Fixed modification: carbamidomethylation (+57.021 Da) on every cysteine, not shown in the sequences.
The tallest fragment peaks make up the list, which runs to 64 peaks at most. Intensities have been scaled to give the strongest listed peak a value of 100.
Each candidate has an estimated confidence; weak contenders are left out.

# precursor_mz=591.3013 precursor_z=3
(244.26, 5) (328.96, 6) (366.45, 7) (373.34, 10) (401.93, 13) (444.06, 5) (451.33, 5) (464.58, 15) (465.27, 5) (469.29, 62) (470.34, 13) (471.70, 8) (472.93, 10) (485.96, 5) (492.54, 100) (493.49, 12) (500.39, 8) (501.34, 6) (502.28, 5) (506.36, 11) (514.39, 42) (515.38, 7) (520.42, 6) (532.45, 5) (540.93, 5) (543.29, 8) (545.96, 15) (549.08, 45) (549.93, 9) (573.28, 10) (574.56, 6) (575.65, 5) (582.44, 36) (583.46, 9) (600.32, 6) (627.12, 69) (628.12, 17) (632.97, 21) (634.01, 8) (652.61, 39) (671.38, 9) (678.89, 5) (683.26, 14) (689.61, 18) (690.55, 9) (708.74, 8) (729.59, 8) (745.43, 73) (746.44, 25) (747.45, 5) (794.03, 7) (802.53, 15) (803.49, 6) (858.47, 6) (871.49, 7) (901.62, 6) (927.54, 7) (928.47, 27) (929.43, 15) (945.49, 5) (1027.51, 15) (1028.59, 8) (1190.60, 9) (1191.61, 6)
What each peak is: 244.26 y_2 +PK; 469.29 y_4 +PQ; 582.44 y_5 +L; 745.43 y_6 +Y; 373.34 y_6^2; 901.62 y_8 +GV; 729.59 y_13^2; 794.03 y_14^2 +E; 600.32 b_5; 671.38 b_6 +A; 871.49 b_8 +AE; 928.47 b_9 +G; 464.58 b_9^2; 1027.51 b_10 +V; 514.39 b_10^2; 1190.60 b_11 +Y; 652.61 b_12^2 +L; 470.34 y_4+i; 583.46 y_5+i; 746.44 y_6+i; 929.43 b_9+i; 1028.59 b_10+i; 1191.61 b_11+i
Best hit: NAEWVAAEGVYLPQPK, probability 99%
PTMs: none
Elemental formula: C82H122N20O24
Calculated monoisotopic mass: 1770.8941 Da
Precursor mass error: -6.8 ppm
Bond coverage: 10 of 15
Measured neutral mass: 1770.882 Da
Order not fixed by the main ion series: N1-A2, W4-V5, A7-E8, P13-Q14, P15-K16

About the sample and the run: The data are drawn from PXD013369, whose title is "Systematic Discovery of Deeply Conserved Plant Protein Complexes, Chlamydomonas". Source species: Chlamydomonas reinhardtii. Recorded for this sample: run type: fraction series; strain: UTEX 2337 (cell wall-less); material: whole cells; extract: nuclear extract (CelLytic PN kit); method: size exclusion fractionation (BioSep-SEC-s4000), Orbitrap Fusion; fraction: 34. Digested with trypsin. Fragment tolerance: 0.5 m/z.